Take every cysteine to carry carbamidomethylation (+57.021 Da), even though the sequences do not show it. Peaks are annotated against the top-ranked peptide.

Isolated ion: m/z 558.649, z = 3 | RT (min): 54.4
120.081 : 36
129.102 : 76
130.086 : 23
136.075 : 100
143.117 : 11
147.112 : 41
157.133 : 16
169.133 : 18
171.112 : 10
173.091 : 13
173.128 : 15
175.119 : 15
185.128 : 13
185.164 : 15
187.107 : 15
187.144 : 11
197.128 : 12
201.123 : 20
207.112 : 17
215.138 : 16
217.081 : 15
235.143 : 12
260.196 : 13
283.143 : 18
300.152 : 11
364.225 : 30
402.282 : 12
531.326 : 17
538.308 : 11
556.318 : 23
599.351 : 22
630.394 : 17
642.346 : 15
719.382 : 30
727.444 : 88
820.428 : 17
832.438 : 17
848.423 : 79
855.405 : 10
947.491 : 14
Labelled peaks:
  147.112 y1 +K
  402.282 y3 +VR
  531.326 y4 +E
  630.394 y5 +V
  727.444 y6 +P
  364.225 y6++
  556.318 b6
  719.382 b7 +Y
  848.423 b8 +Q(+0.98)
  947.491 b9 +V
  129.102 y1-H2O
  130.086 y1-NH3
  538.308 b6-H2O
  820.428 a8
  143.117 internal IG-CO
  169.133 internal VP-CO
  171.112 internal IG
  173.091 internal AT
  197.128 internal VP
  136.075 imm(Y)
Candidates, best first:
1. RIGGATYQ(+0.98)VPVEVRK 0.99
Mods: deamidation on Q8
Explained intensity: 66%
Backbone bonds with an ion: 8 of 14
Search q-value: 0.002
Observed mass: 1672.925 Da
Order not fixed by the main ion series: R1-T6, V13-R14

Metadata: The proteins underwent trypsin digestion. Fragmentation by HCD; spectra measured on Q Exactive Plus.